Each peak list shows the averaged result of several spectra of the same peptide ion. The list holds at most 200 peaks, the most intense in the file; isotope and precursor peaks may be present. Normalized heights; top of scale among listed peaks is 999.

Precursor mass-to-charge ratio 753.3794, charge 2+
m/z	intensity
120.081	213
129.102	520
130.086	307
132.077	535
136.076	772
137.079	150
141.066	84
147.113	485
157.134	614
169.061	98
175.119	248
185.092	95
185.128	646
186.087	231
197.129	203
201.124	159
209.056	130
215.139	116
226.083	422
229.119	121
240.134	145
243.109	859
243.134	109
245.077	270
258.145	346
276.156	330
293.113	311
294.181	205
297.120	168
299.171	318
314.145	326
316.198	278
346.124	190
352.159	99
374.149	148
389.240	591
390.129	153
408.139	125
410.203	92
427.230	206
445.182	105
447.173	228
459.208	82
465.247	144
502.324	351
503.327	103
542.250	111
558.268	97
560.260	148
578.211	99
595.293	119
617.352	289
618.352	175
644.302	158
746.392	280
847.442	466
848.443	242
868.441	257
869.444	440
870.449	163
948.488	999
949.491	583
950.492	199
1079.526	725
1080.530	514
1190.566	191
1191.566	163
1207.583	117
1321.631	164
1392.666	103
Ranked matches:
1. IANQMTTEDILEK (prob. 99%)
Modifications: none
Elemental formula: C63H108N16O24S
Theoretical neutral mass: 1504.7443 Da
Share of listed intensity explained: 69%
Species: Escherichia coli
Residues the ladder does not order: none
Fragment matches: 129.10 (y1-18), 130.09 (y1-17), 147.11 (y1), 157.13 (a2), 185.13 (b2), 186.09 (internal-AN), 201.12 (internal-DI-28), 215.14 (internal-LE-28), 229.12 (internal-DI), 243.11 (internal-NQ), 243.13 (internal-LE), 245.08 (internal-ED), 258.15 (y2-18), 276.16 (y2), 299.17 (b3), 314.15 (internal-ANQ), 346.12 (internal-TED), 374.15 (internal-NQM), 389.24 (y3), 410.20 (b4-17), 427.23 (b4), 445.18 (internal-ANQM), 447.17 (internal-TTED), 459.21 (internal-TEDI), 502.32 (y4), 503.33 (y4 iso1), 558.27 (b5), 595.29 (y10-18^2+), 617.35 (y5), 618.35 (y5 iso1), 746.39 (y6), 847.44 (y7), 848.44 (y7 iso1), 948.49 (y8), 949.49 (y8 iso1), 950.49 (y8 iso2), 1079.53 (y9), 1080.53 (y9 iso1), 1190.57 (y10-17), 1191.57 (y10-17 iso1), 1207.58 (y10), 1321.63 (y11), 1392.67 (y12)

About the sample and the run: Biological source: Escherichia coli. Peptide fragmentation: HCD.